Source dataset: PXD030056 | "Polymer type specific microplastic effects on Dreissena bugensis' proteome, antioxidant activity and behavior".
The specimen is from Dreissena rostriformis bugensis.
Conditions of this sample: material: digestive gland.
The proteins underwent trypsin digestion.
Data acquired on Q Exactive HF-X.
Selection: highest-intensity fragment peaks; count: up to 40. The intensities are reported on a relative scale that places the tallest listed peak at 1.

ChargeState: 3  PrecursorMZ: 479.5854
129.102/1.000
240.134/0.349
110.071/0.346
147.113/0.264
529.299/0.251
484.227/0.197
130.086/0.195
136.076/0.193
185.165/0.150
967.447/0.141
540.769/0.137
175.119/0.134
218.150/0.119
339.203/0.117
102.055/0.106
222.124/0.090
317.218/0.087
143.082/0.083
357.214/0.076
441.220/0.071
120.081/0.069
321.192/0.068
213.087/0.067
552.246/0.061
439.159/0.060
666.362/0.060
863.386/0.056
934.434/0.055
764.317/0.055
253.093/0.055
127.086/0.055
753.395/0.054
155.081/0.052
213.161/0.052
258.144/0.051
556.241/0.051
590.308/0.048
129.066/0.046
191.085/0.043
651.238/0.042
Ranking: {"EKVLGEDHPDVAK": "99%"}
Mass error: +2.5 ppm; Share of listed intensity explained: 75%; Backbone bonds with an ion: 8 of 12; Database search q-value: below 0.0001; Source protein: Kinesin light chain (DPMN_096272, A0A9D4R5A3); Position in protein: 289-301; Observed mass: 1435.734 Da; Order not fixed by the main ion series: E1-K2, G5-D7, P9-D10
Ions assigned:
  102.055 a1
  110.071 immonium H
  129.102 y1-18
  130.086 y1-17
  147.113 y1
  185.165 int VL-28
  213.087 int PD
  213.161 int VL
  218.150 y2
  240.134 b2-18
  253.093 int DH
  258.144 b2
  317.218 y3
  339.203 b3-18
  357.214 b3
  439.159 int GEDH
  484.227 y9^2+
  529.299 y5
  540.769 y10^2+
  590.308 y11^2+
  666.362 y6
  967.447 y9